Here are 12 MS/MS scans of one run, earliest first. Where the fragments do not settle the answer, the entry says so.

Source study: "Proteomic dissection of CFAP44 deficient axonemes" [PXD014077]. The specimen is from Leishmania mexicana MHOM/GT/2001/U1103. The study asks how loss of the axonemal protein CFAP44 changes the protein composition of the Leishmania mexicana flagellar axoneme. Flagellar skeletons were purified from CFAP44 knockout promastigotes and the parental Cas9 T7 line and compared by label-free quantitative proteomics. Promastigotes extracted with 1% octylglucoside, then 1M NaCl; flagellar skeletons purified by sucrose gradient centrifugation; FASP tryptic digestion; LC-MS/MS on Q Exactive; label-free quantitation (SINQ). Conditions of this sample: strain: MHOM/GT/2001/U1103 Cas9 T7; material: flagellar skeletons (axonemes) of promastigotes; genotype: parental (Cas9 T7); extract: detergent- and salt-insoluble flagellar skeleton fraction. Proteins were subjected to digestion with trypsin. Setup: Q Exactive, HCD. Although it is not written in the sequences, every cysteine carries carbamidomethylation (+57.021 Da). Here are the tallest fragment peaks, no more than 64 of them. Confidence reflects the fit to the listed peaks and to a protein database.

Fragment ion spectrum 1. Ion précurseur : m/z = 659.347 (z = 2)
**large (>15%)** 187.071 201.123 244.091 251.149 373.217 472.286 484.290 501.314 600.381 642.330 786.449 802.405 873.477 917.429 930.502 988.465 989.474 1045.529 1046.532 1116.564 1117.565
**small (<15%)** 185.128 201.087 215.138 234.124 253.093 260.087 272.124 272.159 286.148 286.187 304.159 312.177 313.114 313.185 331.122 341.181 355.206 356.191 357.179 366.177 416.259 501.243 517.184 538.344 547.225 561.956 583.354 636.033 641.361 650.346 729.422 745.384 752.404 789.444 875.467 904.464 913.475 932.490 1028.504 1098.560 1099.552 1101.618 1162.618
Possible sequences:
1. SIADGSGEVPTRK with an M+1 precursor - 0.99
Fragment ions: y(4)+ at 501.314, y(5)+ at 600.381, y(6)+ at 729.422, y(7)+ at 786.449, y(8)+ at 873.477, y(9)+ at 930.502, y(10)+ at 1045.529, y(11)+ at 1116.564, b(2)+ at 201.123, b(3)+ at 272.159, y(2)-NH3+ at 286.187, y(4)-NH3+ at 484.290, y(5)-NH3+ at 583.354, y(9)-NH3+ at 913.475, y(10)-NH3+ at 1028.504, y(11)-H2O+ at 1098.560, internal IA at 185.128, internal AD at 187.071, internal ADG at 244.091, internal DGS at 260.087, internal ADGS at 331.122, internal PTR at 355.206, internal IADG at 357.179, y(10)+ 13C at 1046.532, y(11)+ 13C at 1117.565

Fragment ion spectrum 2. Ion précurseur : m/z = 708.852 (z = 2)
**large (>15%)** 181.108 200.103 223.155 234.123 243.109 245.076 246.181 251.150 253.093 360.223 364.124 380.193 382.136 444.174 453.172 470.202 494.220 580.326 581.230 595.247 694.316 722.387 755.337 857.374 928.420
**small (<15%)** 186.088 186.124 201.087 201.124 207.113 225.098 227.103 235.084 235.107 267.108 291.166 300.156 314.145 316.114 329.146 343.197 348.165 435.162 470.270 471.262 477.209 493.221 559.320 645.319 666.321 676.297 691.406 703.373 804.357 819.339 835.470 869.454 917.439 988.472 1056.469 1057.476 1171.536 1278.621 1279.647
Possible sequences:
1. HDEAQIYAQNVK with an M+1 precursor - 0.99
Fragment ions: y(2)+ at 246.181, y(3)+ at 360.223, y(5)+ at 559.320, y(6)+ at 722.387, y(7)+ at 835.470, y(11)+ at 1278.621, b(2)+ at 253.093, b(3)+ at 382.136, b(4)+ at 453.172, b(5)+ at 581.230, b(6)+ at 694.316, b(7)+ at 857.374, b(8)+ at 928.420, b(9)+ at 1056.469, y(3)-NH3+ at 343.197, y(4)-H2O+ at 470.270, y(4)-NH3+ at 471.262, b(2)-H2O+ at 235.084, b(3)-H2O+ at 364.124, b(4)-H2O+ at 435.162, b(6)-H2O+ at 676.297, a(2)+ at 225.098, a(6)+ at 666.321, internal AQ at 200.103, internal EA at 201.087, internal YA-CO at 207.113, internal YA at 235.107, internal QN at 243.109, internal DE at 245.076, internal AQN at 314.145, internal DEA at 316.114, internal EAQ at 329.146, internal DEAQ at 444.174, internal YAQN at 477.209, b(9)+ 13C at 1057.476

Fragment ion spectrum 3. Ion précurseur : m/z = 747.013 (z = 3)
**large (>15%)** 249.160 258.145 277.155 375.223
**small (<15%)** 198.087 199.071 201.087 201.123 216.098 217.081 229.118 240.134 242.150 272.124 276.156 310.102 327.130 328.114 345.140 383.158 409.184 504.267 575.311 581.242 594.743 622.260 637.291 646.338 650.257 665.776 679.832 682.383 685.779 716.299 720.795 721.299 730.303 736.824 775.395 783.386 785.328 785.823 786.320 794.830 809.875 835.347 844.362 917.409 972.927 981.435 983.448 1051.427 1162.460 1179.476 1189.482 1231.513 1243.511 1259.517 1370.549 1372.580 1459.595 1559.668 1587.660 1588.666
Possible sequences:
1. YLQSEMESMRAEHAAEVEK with an M+1 precursor - 0.90
Fragment ions: y(2)+ at 276.156, y(3)+ at 375.223, y(4)+ at 504.267, y(5)+ at 575.311, y(6)+ at 646.338, y(7)+ at 783.386, y(16)++ at 917.409, y(17)++ at 981.435, b(2)+ at 277.155, y(2)-H2O+ at 258.145, b(17)-H2O++ at 972.927, a(2)+ at 249.160, internal QS-H2O at 198.087, internal SE-H2O at 199.071, internal AE at 201.087, internal EV-CO at 201.123, internal QS at 216.098, internal SE at 217.081, internal EV at 229.118, internal LQ at 242.150, internal AAE at 272.124, internal QSE-H2O at 327.130, internal QSE at 345.140, internal AEHA at 409.184

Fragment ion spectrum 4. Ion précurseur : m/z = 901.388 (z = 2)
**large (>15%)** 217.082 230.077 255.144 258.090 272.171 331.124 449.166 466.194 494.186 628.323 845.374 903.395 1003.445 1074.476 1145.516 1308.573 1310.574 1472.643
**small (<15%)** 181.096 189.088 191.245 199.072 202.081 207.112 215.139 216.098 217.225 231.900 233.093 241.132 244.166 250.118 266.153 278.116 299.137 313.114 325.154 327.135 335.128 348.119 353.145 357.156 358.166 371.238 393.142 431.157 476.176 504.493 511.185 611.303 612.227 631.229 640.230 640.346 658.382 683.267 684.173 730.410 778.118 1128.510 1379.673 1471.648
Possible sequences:
1. TN(+0.98)NYYAATGGCPCVPR - 0.85
2. TNN(+0.98)YYAATGGCPCVPR - 0.15
These differ only in where the modification sits.
Fragment ions under the best match: y(2)+ at 272.171, y(3)+ at 371.238, y(5)+ at 628.323, y(7)+ at 845.374, y(9)+ at 1003.445, y(10)+ at 1074.476, y(11)+ at 1145.516, y(12)+ at 1308.573, y(13)+ at 1471.648, b(2)+ at 217.082, b(3)+ at 331.124, b(4)+ at 494.186, y(2)-NH3+ at 255.144, y(5)-NH3+ at 611.303, b(2)-H2O+ at 199.072, b(3)-H2O+ at 313.114, b(4)-H2O+ at 476.176, b(5)-NH3+ at 640.230, a(2)+ at 189.088, a(4)+ at 466.194, internal N(+0.98)N-CO at 202.081, internal TGG at 216.098, internal N(+0.98)N at 230.077, internal CP at 258.090, internal YY-CO at 299.137, internal YY at 327.135, internal PCV at 357.156, internal N(+0.98)NY at 393.142, y(13)+ 13C at 1472.643

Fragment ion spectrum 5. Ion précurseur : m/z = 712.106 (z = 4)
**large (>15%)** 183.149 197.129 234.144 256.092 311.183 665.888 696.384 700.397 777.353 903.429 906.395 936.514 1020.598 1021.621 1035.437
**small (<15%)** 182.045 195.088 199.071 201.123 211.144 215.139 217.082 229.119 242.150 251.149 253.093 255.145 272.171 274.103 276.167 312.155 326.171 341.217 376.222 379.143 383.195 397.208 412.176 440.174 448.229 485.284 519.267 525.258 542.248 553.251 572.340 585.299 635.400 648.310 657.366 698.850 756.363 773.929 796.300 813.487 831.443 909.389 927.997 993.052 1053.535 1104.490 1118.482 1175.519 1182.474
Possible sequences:
1. GTDMGGM(+15.99)GHLPLDTDPGRPVKPNNVPR with an M+1 precursor - 0.60
2. GTDM(+15.99)GGMGHLPLDTDPGRPVKPNNVPR with an M+1 precursor - 0.30
These differ only in where the modification sits.
Fragment ions under the best match: y(2)+ at 272.171, y(4)+ at 485.284, y(6)+ at 696.384, y(9)+ at 1020.598, y(12)++ at 665.888, y(14)++ at 773.929, y(15)++ at 831.443, y(17)++ at 936.514, y(18)++ at 993.052, b(3)+ at 274.103, y(2)-NH3+ at 255.145, y(12)-NH3++ at 657.366, y(17)-NH3++ at 927.997, b(3)-H2O+ at 256.092, b(10)-CH4SO+ at 909.389, internal PGR at 311.183, internal PLD at 326.171, internal PLDTD at 542.248, internal PGRPVK at 635.400

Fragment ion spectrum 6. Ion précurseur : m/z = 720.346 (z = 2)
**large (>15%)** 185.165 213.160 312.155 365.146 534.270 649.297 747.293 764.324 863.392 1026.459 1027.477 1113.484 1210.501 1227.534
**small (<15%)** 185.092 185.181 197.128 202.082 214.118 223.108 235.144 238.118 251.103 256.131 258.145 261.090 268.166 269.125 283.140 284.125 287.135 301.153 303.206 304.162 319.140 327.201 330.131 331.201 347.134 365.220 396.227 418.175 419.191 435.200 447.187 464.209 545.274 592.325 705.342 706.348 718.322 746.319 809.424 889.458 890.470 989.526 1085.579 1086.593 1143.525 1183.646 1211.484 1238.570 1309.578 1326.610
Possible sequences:
1. IVNSYVN(+0.98)DVMER - 0.99
Fragment ions: y(2)+ at 304.162, y(3)+ at 435.200, y(4)+ at 534.270, y(5)+ at 649.297, y(6)+ at 764.324, y(7)+ at 863.392, y(8)+ at 1026.459, y(9)+ at 1113.484, y(10)+ at 1227.534, y(11)+ at 1326.610, b(2)+ at 213.160, b(3)+ at 327.201, y(2)-NH3+ at 287.135, y(3)-NH3+ at 418.175, y(6)-H2O+ at 746.319, y(6)-NH3+ at 747.293, y(10)-NH3+ at 1210.501, y(11)-NH3+ at 1309.578, b(4)-H2O+ at 396.227, a(2)+ at 185.165, internal NS at 202.082, internal VN at 214.118, internal SY-CO at 223.108, internal SY at 251.103, internal ME at 261.090, internal VN(+0.98)D at 330.131, internal NSY-H2O at 347.134, internal NSY at 365.146

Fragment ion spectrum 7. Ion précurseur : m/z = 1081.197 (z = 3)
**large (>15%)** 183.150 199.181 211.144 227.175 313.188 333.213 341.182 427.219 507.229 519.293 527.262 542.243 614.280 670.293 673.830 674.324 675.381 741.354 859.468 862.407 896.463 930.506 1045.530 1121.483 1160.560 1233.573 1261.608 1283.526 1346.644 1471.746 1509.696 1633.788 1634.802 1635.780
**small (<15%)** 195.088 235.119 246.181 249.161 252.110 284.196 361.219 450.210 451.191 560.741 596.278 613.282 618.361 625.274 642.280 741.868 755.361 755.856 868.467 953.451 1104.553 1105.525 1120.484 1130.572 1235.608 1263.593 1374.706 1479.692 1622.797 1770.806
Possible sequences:
1. ILYGPTHNPHTDYLM(+15.99)PITDDAPSGVWSVK with an M+1 precursor - 0.99
Fragment ions: y(2)+ at 246.181, y(3)+ at 333.213, y(4)+ at 519.293, y(5)+ at 618.361, y(6)+ at 675.381, y(8)+ at 859.468, y(9)+ at 930.506, y(10)+ at 1045.530, y(11)+ at 1160.560, y(12)+ at 1261.608, y(14)+ at 1471.746, b(2)+ at 227.175, b(8)+ at 896.463, b(10)+ at 1130.572, b(12)+ at 1346.644, b(12)++ at 673.830, b(13)++ at 755.361, b(14)+ at 1622.797, a(2)+ at 199.181, a(8)+ at 868.467, internal PI-CO at 183.150, internal PI at 211.144, internal PH at 235.119, internal HN at 252.110, internal PSGV at 341.182, internal PITD at 427.219, internal PTHN at 450.210, internal PHTD at 451.191, internal PSGVW at 527.262, internal PITDD at 542.243, internal PITDDA at 613.282, internal PITDDA 13C at 614.280, b(13)++ 13C at 755.856

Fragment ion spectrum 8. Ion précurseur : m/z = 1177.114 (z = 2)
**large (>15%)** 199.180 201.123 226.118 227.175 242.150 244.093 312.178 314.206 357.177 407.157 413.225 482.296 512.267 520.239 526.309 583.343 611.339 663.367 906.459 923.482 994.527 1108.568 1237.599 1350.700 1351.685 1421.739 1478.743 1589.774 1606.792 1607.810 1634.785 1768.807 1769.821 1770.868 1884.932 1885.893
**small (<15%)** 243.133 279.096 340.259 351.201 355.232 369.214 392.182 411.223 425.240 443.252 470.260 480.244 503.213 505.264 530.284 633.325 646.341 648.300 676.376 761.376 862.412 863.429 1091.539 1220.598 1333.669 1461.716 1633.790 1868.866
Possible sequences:
1. LLLQDYQGALENAPYHLTHR with an M+1 precursor - 0.95
Fragment ions: y(2)+ at 312.178, y(3)+ at 413.225, y(4)+ at 526.309, y(5)+ at 663.367, y(7)+ at 923.482, y(8)+ at 994.527, y(9)+ at 1108.568, y(10)+ at 1237.599, y(11)+ at 1350.700, y(12)+ at 1421.739, y(13)+ at 1478.743, y(14)+ at 1606.792, b(2)+ at 227.175, b(3)+ at 340.259, b(5)+ at 583.343, y(5)-NH3+ at 646.341, y(7)-NH3+ at 906.459, y(9)-NH3+ at 1091.539, y(11)-NH3+ at 1333.669, y(13)-NH3+ at 1461.716, y(14)-NH3+ at 1589.774, a(2)+ at 199.180, internal LQ at 242.150, internal LE at 243.133, internal QD at 244.093, internal DY at 279.096, internal LLQ at 355.232, internal LQD at 357.177, internal QDY at 407.157, internal LLQD at 470.260, internal LQDY at 520.239

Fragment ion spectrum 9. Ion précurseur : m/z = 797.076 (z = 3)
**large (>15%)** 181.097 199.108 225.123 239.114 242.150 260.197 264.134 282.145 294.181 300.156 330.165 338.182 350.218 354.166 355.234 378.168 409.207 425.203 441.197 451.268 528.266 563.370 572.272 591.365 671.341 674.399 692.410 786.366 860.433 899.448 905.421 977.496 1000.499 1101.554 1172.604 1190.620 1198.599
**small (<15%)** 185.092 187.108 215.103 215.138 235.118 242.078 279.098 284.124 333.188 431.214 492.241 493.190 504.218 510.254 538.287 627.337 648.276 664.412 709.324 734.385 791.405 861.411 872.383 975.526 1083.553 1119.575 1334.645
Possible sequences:
1. LQLVHTPADGSAPTTLDVYDFK with an M+1 precursor - 0.99
Fragment ions: y(2)+ at 294.181, y(3)+ at 409.207, y(4)+ at 572.272, y(5)+ at 671.341, y(6)+ at 786.366, y(7)+ at 899.448, y(8)+ at 1000.499, y(9)+ at 1101.554, y(10)+ at 1198.599, b(2)+ at 242.150, b(3)+ at 355.234, b(5)+ at 591.365, b(6)+ at 692.410, b(9)+ at 975.526, b(11)+ at 1119.575, b(12)+ at 1190.620, y(8)-NH3++ at 492.241, b(2)-NH3+ at 225.123, b(6)-H2O+ at 674.399, b(12)-H2O+ at 1172.604, a(5)+ at 563.370, a(6)+ at 664.412, internal TP-H2O at 181.097, internal DV-CO at 187.108, internal TP at 199.108, internal DV at 215.103, internal TL at 215.138, internal HT at 239.114, internal YD at 279.098, internal PTT-H2O at 282.145, internal PAD at 284.124, internal PTT at 300.156, internal TLD at 330.165, internal VHT at 338.182, internal LVH at 350.218, internal DVY at 378.168, internal TTLD at 431.214, internal LVHT at 451.268, internal DVYD at 493.190, internal PTTLD at 528.266, internal PTTLDV at 627.337

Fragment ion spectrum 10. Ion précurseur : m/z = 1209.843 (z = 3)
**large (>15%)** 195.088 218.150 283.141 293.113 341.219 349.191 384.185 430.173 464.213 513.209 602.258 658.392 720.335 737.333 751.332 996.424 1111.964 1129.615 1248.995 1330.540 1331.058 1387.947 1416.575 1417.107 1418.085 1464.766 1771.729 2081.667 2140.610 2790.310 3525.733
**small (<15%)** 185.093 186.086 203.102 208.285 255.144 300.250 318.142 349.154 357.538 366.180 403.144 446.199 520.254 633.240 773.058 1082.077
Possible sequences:
1. TTYPGQM(+15.99)TAYEFTEFCEDNRSSLMSAEDMAK with an M+1 precursor - 0.85
Fragment ions: y(2)+ at 218.150, y(3)+ at 349.191, y(4)+ at 464.213, y(7)+ at 751.332, y(13)++ at 720.335, y(21)++ at 1248.995, y(22)++ at 1330.540, y(24)++ at 1416.575, b(2)+ at 203.102, y(4)-H2O+ at 446.199, b(2)-H2O+ at 185.093, internal PGQ at 283.141, internal YPG at 318.142, internal SAED at 403.144, internal PGQM(+15.99) at 430.173, internal PGQM(+15.99)TA at 602.258

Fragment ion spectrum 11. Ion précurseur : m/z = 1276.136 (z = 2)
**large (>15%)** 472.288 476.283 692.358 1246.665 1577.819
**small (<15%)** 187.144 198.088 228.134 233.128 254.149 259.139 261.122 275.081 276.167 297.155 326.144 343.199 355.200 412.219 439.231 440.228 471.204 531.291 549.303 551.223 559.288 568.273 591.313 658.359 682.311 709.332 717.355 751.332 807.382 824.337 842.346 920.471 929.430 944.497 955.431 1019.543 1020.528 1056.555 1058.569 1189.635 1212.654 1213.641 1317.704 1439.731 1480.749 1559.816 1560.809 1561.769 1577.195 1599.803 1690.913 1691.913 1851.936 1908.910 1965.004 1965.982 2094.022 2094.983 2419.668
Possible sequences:
1. GAGTGLEGGCIPYAGGIVIDTDSLTR with an M+1 precursor - 0.99
Fragment ions: y(2)+ at 276.167, y(4)+ at 476.283, y(5)+ at 591.313, y(6)+ at 692.358, y(7)+ at 807.382, y(8)+ at 920.471, y(9)+ at 1019.543, y(11)+ at 1189.635, y(12)+ at 1246.665, y(13)+ at 1317.704, y(15)+ at 1577.819, y(16)+ at 1690.913, y(20)+ at 2094.022, y(2)-NH3+ at 259.139, y(15)-H2O+ at 1559.816, y(15)-NH3+ at 1560.809, b(5)-H2O+ at 326.144, b(6)-H2O+ at 439.231, b(7)-H2O+ at 568.273, b(9)-H2O+ at 682.311, b(10)-H2O+ at 842.346, b(11)-H2O+ at 955.431, internal GGI at 228.134, internal PY-CO at 233.128, internal PY at 261.122, internal GGC at 275.081, internal PYAGGI at 559.288, y(16)+ 13C at 1691.913

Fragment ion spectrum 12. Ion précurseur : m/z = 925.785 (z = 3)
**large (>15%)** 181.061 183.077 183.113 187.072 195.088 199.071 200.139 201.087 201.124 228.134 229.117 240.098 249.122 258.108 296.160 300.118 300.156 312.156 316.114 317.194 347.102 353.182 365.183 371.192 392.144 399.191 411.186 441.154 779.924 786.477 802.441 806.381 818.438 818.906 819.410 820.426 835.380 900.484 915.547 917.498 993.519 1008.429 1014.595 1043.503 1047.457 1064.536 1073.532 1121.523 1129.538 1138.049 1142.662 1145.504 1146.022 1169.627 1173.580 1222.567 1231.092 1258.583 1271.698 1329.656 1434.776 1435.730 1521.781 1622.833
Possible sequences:
1. EALDAECGELEQQLRDVQSSVLER with an M+1 precursor - 0.90
Fragment ions: y(7)+ at 818.438, y(8)+ at 917.498, y(15)++ at 900.484, y(17)++ at 993.519, y(18)++ at 1073.532, y(19)++ at 1138.049, y(20)++ at 1173.580, y(21)++ at 1231.092, b(2)+ at 201.087, y(18)-H2O++ at 1064.536, y(19)-NH3++ at 1129.538, y(21)-NH3++ at 1222.567, b(2)-H2O+ at 183.077, b(3)-H2O+ at 296.160, b(4)-H2O+ at 411.186, internal ALD at 300.156, internal DAE at 316.114, internal ECG at 347.102, internal LEQ-H2O at 353.182, internal LEQ at 371.192